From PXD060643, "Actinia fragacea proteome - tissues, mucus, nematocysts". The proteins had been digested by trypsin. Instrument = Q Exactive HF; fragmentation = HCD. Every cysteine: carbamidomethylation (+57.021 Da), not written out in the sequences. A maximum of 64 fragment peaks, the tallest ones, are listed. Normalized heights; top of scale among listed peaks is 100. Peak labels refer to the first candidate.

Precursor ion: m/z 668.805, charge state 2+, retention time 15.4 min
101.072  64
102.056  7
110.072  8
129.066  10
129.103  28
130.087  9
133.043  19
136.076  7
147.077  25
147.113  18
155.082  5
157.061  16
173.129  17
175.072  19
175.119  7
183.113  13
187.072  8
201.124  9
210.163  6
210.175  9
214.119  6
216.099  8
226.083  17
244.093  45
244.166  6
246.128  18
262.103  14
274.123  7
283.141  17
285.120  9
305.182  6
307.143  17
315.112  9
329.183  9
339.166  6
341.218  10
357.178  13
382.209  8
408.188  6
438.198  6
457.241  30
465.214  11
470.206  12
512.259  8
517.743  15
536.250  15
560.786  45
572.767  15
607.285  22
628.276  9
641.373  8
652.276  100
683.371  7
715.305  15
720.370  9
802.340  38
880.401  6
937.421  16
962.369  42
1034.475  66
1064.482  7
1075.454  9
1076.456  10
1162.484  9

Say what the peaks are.
immonium Q (101.072); y1-H2O (129.103); y1-NH3 (130.087); immonium C(cam) (133.043); a2 (147.077); y1 (147.113); b2-H2O (157.061); b2 (175.072); internal QPG (283.141); b3-H2O (285.120); y3 (305.182); internal PGC (315.112); y4 (465.214); y10++ (517.743); y5 (536.250); y11-H2O++ (572.767); y6 (607.285); y7 (720.370); y8 (880.401); y9 (937.421); y10 (1034.475)

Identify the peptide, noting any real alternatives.
- SSQPGCIAACGTK [confident, 99%]
Another precursor seems to contribute: SSSLCSSGTYCK/2 at m/z 668.78, with b3 (262.103); y2 (307.143); y3 (470.206); y5 (628.276); y6 (715.305); y7 (802.340); y8 (962.369); y9 (1075.454); y10 (1162.484)